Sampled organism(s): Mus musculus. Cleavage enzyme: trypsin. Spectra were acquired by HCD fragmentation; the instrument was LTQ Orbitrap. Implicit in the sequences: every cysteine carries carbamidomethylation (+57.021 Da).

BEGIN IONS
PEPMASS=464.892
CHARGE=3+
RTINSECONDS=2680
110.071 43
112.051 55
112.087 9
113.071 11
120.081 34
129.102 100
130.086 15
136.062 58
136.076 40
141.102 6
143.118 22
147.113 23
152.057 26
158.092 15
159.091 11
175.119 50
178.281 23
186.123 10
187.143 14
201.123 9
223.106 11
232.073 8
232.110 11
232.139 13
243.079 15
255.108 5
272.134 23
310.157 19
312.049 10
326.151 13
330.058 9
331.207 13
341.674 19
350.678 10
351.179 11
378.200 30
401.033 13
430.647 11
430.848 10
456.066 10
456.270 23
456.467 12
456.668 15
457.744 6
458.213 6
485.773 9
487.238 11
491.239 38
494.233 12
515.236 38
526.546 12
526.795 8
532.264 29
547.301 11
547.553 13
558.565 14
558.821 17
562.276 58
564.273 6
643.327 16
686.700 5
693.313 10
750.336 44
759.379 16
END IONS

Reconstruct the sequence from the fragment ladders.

Precursor: m/z 464.892; charge: 3+; neutral mass: 1391.654 Da.

From a start of water plus a proton (19.018), the y ions read from the C-terminal end:
y1 175.119: +156.101 = R
y2 232.139: +57.020 = G
y3 331.207: +99.068 = V
y4 491.239: +160.032 = C(+57.02)
y5 562.276: +71.037 = A
y6 693.313: +131.037 = M
y7 750.336: +57.023 = G
MH+ - last y ion: 642.33 = residues left unassigned

b ions read from the N-terminal end; the starting point is a proton (1.007):
b2 272.134: +271.127 = a mass that would fit D + R
b3 458.213: +186.079 = W
b4 515.236: +57.023 = G
b5 643.327: +128.091 = K

These singly charged ions give only part of the sequence: <gap 271.127>WGKGMACVGR.

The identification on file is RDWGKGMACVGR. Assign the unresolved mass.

271.127 = RD (calculated 271.128)
Calculated mass 1391.655 Da; observed 1391.654 Da.

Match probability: 99%
Peak assignments:
imm(R-NH3) 112.087
y1-NH3 158.092
imm(W) 159.091
y1 175.119
y2 232.139
b2-NH3 255.108
b2 272.134
y3 331.207
b6-H2O++ 341.674
b6++ 350.678
b3 458.213
a4 487.238
y4 491.239
b4 515.236
y5 562.276
b5 643.327
y6 693.313
y7 750.336